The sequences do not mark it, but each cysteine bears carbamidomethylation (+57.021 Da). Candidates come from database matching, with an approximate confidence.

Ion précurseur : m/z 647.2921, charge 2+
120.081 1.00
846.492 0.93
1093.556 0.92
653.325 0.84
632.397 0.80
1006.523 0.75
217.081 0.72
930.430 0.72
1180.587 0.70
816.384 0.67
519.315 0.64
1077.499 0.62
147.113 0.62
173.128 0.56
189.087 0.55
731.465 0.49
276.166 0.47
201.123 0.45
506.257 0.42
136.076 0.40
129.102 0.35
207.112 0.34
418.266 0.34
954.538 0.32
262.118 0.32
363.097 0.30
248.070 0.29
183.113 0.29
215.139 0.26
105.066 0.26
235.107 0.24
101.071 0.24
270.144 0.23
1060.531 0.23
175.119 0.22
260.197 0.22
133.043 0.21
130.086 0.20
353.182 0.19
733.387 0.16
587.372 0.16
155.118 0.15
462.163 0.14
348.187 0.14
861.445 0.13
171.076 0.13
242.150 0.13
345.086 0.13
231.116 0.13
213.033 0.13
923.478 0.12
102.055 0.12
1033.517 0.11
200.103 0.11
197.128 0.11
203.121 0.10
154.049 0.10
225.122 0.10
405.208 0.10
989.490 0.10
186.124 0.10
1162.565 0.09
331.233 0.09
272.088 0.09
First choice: SEFNYFTETR - 99%
Elemental formula: C58H80N14O20; Monoisotopic mass: 1292.5673 Da; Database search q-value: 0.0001; Protein: RCG47199 (rCG_47199, A6I0J0); Location: 64-73; Neutral mass: 1292.570 Da
Fragment matches:
E immonium: 102.06
F immonium: 120.08
Y immonium: 136.08
y1: 175.12
a2: 189.09
b2: 217.08
y2: 276.17
y3: 405.21
y4: 506.26
y5: 653.33
y6: 816.38
y7: 930.43
y8: 1077.50
Probably mixed in: LSSCDVLTSAIK (2+), giving y1 147.11, b2 201.12, y2 260.20, y3 331.23, y4 418.27, y5 519.32, y6 632.40, y7 731.47, y8 846.49, y9 1006.52, y10 1093.56, y11 1180.59

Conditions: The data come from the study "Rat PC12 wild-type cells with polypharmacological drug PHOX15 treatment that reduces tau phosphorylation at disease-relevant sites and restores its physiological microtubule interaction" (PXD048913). Sample source (organism): Rattus norvegicus. Enzyme: trypsin. Acquisition instrument: Q Exactive.